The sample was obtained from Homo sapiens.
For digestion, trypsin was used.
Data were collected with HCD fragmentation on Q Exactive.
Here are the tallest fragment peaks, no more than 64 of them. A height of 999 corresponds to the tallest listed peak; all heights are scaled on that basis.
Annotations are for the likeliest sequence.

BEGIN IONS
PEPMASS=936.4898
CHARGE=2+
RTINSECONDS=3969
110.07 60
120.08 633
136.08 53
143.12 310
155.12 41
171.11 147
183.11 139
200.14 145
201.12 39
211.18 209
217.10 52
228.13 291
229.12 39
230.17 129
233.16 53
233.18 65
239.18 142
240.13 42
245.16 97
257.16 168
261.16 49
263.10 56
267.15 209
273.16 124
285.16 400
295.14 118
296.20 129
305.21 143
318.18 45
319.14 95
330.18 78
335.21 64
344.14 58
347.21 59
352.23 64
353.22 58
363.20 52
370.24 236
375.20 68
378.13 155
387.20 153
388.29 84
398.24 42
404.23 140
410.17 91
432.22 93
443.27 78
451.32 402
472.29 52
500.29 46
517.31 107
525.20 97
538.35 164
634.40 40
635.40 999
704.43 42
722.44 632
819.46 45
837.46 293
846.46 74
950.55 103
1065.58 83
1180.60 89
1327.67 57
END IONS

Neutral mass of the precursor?
Evaluating 2 × (m/z − 1.00728) gives 1870.965 Da.

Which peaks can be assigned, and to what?
120.08 Imm-F, 143.12 a2, 171.11 b2, 200.14 a3, 201.12 internal-DL-CO, 228.13 b3, 229.12 internal-DL, 233.16 internal-IF-CO, 257.16 a4, 261.16 internal-IF, 263.10 internal-FD, 267.15 internal-FF-CO, 285.16 b4, 295.14 internal-FF, 305.21 tag ion, 318.18 internal-GIF, 344.14 internal-DDL, 370.24 a5, 375.20 internal-GGIF, 378.13 internal-FDD, 398.24 b5, 410.17 internal-FFD, 451.32 y1, 525.20 internal-FFDD, 538.35 y2, 635.40 y3, 704.43 y4-H2O, 722.44 y4, 819.46 y5-H2O, 837.46 y5, 950.55 y6, 1065.58 y7, 1180.60 y8, 1327.67 y9

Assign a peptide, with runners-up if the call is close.
GIGGIFFDDLDSPSK(tmtpro) (confident)

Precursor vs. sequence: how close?
That is an error of +0.7 ppm, since the calculated m/z is 936.4891.